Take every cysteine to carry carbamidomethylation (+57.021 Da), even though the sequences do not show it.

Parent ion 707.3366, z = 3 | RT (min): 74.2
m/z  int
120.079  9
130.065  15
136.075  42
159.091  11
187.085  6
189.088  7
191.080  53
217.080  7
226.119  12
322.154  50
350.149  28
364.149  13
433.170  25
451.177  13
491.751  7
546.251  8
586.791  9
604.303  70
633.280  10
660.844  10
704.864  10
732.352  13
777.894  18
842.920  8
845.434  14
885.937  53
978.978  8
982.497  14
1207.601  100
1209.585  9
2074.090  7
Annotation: 633.280 y5, 732.352 y6, 845.434 y7, 982.497 y8, 491.751 y8(2+), 1207.601 y10, 604.303 y10(2+), 660.844 y11(2+), 777.894 y13(2+), 885.937 y15(2+), 978.978 y16(2+), 350.149 b2, 322.154 a2, 189.088 int(SE-CO), 217.080 int(SE), 226.119 int(PQ), 364.149 int(SEF), 120.079 F immonium, 136.075 Y immonium, 159.091 W immonium
Shortlist:
  YWSEFSIPQHLVEEAER 99%
Error: -6.2 ppm | Taxon: Homo sapiens | Observed mass: 2118.988 Da | Specificity: one end was not made by the enzyme

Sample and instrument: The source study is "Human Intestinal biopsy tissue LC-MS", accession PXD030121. The origin of the sample is Homo sapiens. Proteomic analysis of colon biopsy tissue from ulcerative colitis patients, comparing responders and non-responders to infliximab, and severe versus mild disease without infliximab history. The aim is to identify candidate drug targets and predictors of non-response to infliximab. Protein cleavage by trypsin. Instrument: Orbitrap Exploris 480; fragmentation: HCD.